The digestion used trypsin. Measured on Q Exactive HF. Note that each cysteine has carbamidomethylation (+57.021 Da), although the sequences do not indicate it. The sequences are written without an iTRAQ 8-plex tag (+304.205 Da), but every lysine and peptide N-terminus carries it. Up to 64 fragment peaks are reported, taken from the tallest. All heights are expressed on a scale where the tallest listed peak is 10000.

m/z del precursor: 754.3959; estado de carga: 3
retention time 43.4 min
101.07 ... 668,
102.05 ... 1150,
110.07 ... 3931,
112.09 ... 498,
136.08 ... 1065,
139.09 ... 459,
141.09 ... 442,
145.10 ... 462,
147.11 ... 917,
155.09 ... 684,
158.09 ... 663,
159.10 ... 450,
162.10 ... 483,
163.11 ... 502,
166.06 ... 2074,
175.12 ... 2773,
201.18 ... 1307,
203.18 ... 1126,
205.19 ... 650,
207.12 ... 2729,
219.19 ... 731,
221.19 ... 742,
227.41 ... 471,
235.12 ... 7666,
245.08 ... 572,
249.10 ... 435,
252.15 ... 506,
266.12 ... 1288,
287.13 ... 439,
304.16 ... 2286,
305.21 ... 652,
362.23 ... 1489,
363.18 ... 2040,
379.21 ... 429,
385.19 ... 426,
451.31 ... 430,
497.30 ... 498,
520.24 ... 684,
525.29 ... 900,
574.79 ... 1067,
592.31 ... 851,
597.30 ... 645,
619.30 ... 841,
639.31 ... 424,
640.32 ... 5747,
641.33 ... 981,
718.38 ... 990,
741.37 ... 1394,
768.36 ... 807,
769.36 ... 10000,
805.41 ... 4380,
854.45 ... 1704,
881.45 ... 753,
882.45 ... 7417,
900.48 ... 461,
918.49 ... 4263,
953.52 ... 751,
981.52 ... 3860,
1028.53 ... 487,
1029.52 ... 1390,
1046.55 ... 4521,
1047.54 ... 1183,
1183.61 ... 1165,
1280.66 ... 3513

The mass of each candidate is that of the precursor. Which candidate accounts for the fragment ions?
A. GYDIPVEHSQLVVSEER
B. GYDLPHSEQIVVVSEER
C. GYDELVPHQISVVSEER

Select C (GYDELVPHQISVVSEER).

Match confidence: secure, 99%
Identified fragments: 175.12 = y1 | 304.16 = y2 | 520.24 = y4 | 619.30 = y5 | 718.38 = y6 | 805.41 = y7 | 918.49 = y8 | 1046.55 = y9 | 1183.61 = y10 | 592.31 = y10(2+) | 1280.66 = y11 | 362.23 = b1 | 525.29 = b2 | 640.32 = b3 | 769.36 = b4 | 882.45 = b5 | 981.52 = b6 | 158.09 = y1-NH3 | 287.13 = y2-NH3 | 900.48 = y8-H2O | 1028.53 = y9-H2O | 1029.52 = y9-NH3 | 497.30 = a2 | 741.37 = a4 | 854.45 = a5 | 953.52 = a6 | 207.12 = int(PH-CO) | 235.12 = int(PH) | 245.08 = int(DE) | 266.12 = int(HQ) | 363.18 = int(PHQ) | 379.21 = int(HQI) | 101.07 = imm(Q) | 102.05 = imm(E) | 110.07 = imm(H) | 112.09 = imm(R-NH3) | 136.08 = imm(Y)